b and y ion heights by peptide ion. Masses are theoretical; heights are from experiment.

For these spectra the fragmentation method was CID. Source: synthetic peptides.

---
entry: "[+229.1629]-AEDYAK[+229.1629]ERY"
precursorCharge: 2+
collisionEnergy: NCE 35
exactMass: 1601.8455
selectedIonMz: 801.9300
mz: [301.207, 338.182, 430.250, 448.264, 467.225, 529.795, 545.277, 568.821, 587.309, 633.343, 651.830, 708.340, 711.393, 779.377, 824.483, 895.520, 1058.583, 1136.635, 1173.610, 1265.678, 1302.653]
intensity: [6, 10, 16, 9, 3, 43, 100, 4, 11, 7, 2, 5, 47, 12, 5, 12, 98, 5, 14, 15, 6]
label: ["b_1", "y_2", "b_2", "y_5++", "y_3", "y_6++", "b_3", "b_6++", "y_7++", "b_7++", "y_8++", "b_4", "b_8++", "b_5", "y_4", "y_5", "y_6", "b_6", "y_7", "b_7", "y_8"]

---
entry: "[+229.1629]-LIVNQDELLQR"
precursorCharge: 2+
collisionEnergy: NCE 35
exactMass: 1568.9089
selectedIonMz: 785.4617
mz: [343.254, 416.262, 456.338, 529.346, 555.407, 557.796, 614.338, 658.388, 669.450, 773.415, 797.508, 901.474, 912.535, 1015.517, 1041.578, 1114.585, 1154.662, 1227.669, 1267.746, 1395.804]
intensity: [48, 6, 67, 30, 27, 12, 15, 100, 24, 9, 12, 12, 88, 33, 39, 55, 21, 45, 12, 21]
label: ["b_1", "y_3", "b_2", "y_4", "b_3", "y_9++", "y_10++", "y_5", "b_4", "y_6", "b_5", "y_7", "b_6", "y_8", "b_7", "y_9", "b_8", "y_10", "b_9", "b_10"]

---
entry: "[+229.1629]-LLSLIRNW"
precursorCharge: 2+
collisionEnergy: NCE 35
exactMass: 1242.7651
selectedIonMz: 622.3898
mz: [319.140, 343.254, 456.338, 463.323, 475.241, 520.345, 543.370, 588.325, 656.454, 701.409, 769.539, 788.441, 901.525, 925.640]
intensity: [6, 47, 28, 100, 6, 38, 19, 12, 47, 6, 44, 44, 75, 3]
label: ["y_2", "b_1", "b_2", "b_6++", "y_3", "b_7++", "b_3", "y_4", "b_4", "y_5", "b_5", "y_6", "y_7", "b_6"]

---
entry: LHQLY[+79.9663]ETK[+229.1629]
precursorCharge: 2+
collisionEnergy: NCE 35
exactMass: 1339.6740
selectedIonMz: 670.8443
mz: [251.150, 368.165, 376.276, 379.209, 432.686, 477.323, 481.743, 492.293, 545.773, 606.366, 614.302, 735.323, 849.396, 864.365, 962.480, 965.413, 1090.538]
intensity: [82, 1, 36, 53, 1, 40, 1, 16, 24, 36, 100, 19, 66, 16, 88, 8, 2]
label: ["b_2", "b_5++", "y_1", "b_3", "b_6++", "y_2", "y_5++", "b_4", "y_6++", "y_3", "y_7++", "b_5", "y_4", "b_6", "y_5", "b_7", "y_6"]

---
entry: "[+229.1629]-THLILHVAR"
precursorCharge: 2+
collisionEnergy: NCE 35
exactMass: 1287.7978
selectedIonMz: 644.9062
mz: [246.156, 298.187, 331.218, 345.224, 347.726, 404.268, 468.277, 472.798, 479.801, 482.283, 522.332, 557.850, 581.361, 595.367, 694.445, 708.452, 807.529, 821.536, 944.588, 958.594, 1043.656, 1114.693]
intensity: [5, 2, 33, 6, 10, 10, 36, 90, 10, 28, 43, 37, 48, 100, 48, 58, 65, 60, 18, 83, 18, 35]
label: ["y_2", "y_5++", "b_1", "y_3", "b_4++", "b_5++", "b_2", "b_6++", "y_8++", "y_4", "b_7++", "b_8++", "b_3", "y_5", "b_4", "y_6", "b_5", "y_7", "b_6", "y_8", "b_7", "b_8"]

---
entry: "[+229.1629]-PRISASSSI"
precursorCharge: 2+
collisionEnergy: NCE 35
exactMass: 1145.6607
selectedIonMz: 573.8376
mz: [219.134, 306.166, 342.224, 377.742, 393.198, 421.258, 464.774, 483.324, 508.290, 551.267, 596.408, 683.440, 754.477, 820.452, 841.509, 928.541, 1015.573]
intensity: [9, 1, 5, 4, 1, 13, 38, 5, 100, 11, 2, 3, 10, 1, 13, 17, 12]
label: ["y_2", "y_3", "b_4++", "b_5++", "y_4", "b_6++", "b_7++", "b_2", "b_8++", "y_6", "b_3", "b_4", "b_5", "y_8", "b_6", "b_7", "b_8"]

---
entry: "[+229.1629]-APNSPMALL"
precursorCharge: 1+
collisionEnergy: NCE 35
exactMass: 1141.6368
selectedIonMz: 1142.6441
mz: [512.303, 544.316, 599.335, 631.348, 696.388, 827.428, 842.444, 898.465, 1011.549]
intensity: [7, 8, 26, 3, 1, 29, 59, 73, 100]
label: ["b_3", "y_5", "b_4", "y_6", "b_5", "b_6", "y_8", "b_7", "b_8"]

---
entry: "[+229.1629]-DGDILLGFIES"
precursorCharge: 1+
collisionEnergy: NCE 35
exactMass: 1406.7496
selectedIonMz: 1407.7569
mz: [630.330, 743.414, 856.498, 913.519, 1060.588, 1173.672, 1302.714]
intensity: [59, 29, 50, 39, 91, 72, 100]
label: ["b_4", "b_5", "b_6", "b_7", "b_8", "b_9", "b_10"]

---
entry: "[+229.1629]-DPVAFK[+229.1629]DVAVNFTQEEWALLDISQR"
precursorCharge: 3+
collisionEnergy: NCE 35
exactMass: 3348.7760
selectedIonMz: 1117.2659
mz: [345.197, 390.210, 442.250, 503.294, 541.318, 551.306, 558.845, 612.355, 615.828, 616.358, 618.321, 665.892, 680.349, 701.411, 731.405, 744.378, 750.945, 759.424, 807.966, 844.489, 868.436, 881.501, 915.526, 925.458, 932.024, 974.992, 996.054, 1010.510, 1060.045, 1060.575, 1101.605, 1125.096, 1218.136, 1230.648, 1231.709, 1253.655, 1296.187, 1310.197, 1330.777, 1359.690, 1366.739, 1369.721, 1401.814, 1405.240, 1424.252, 1454.774, 1480.794, 1487.749, 1500.883, 1503.300, 1524.310, 1588.797, 1614.926, 1735.865, 1761.994, 1849.908, 1948.976, 1991.100]
intensity: [29, 10, 3, 44, 11, 8, 10, 5, 8, 71, 25, 17, 2, 43, 29, 5, 43, 10, 46, 36, 5, 48, 36, 3, 33, 8, 38, 6, 13, 100, 48, 21, 44, 27, 25, 78, 11, 59, 8, 30, 51, 19, 16, 25, 68, 3, 27, 25, 17, 89, 6, 52, 8, 11, 5, 22, 13, 3]
label: ["b_1", "y_3", "b_2", "y_4", "b_3", "y_9++", "b_6++", "b_4", "y_10++", "b_7++", "y_5", "b_8++", "y_11++", "b_9++", "y_6", "y_12++", "b_10++", "b_5", "b_11++", "y_7", "y_14++", "b_12++", "y_8", "y_15++", "b_13++", "y_16++", "b_14++", "y_17++", "y_18++", "b_15++", "y_9", "b_16++", "b_17++", "y_10", "b_7", "b_18++", "y_20++", "b_19++", "b_8", "y_11", "b_20++", "y_21++", "b_9", "y_22++", "b_21++", "y_23++", "b_22++", "y_12", "b_10", "y_24++", "b_23++", "y_13", "b_11", "y_14", "b_12", "y_15", "y_16", "b_14"]

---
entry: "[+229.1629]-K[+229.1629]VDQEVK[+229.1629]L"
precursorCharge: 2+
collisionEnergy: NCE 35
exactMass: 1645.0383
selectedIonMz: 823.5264
mz: [489.360, 529.816, 579.350, 587.428, 588.428, 686.497, 717.471, 757.979, 801.523, 845.529, 929.582, 960.556, 1058.625, 1059.625, 1157.693]
intensity: [19, 5, 3, 24, 27, 9, 7, 93, 100, 64, 7, 15, 26, 28, 16]
label: ["y_2", "b_5++", "b_6++", "b_1", "y_3", "b_2", "y_4", "b_7++", "b_3", "y_5", "b_4", "y_6", "b_5", "y_7", "b_6"]

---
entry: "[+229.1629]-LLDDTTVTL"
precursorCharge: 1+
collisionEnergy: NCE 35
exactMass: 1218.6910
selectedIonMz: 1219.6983
mz: [343.254, 456.338, 571.365, 686.392, 787.440, 888.488, 987.556, 1088.604]
intensity: [2, 7, 40, 69, 23, 58, 100, 52]
label: ["b_1", "b_2", "b_3", "b_4", "b_5", "b_6", "b_7", "b_8"]

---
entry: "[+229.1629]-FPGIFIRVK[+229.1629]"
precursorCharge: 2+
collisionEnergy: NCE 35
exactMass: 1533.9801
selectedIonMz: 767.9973
mz: [376.276, 377.239, 446.303, 474.291, 475.344, 530.829, 531.313, 579.882, 580.363, 631.445, 644.397, 744.529, 791.465, 891.598, 904.549, 1004.682, 1060.651, 1061.703, 1158.756, 1159.719]
intensity: [10, 37, 2, 4, 5, 6, 6, 15, 11, 3, 7, 5, 4, 8, 2, 3, 3, 6, 100, 55]
label: ["y_1", "b_1", "y_5++", "b_2", "y_2", "b_7++", "b_3", "y_8++", "b_8++", "y_3", "b_4", "y_4", "b_5", "y_5", "b_6", "y_6", "b_7", "y_7", "y_8", "b_8"]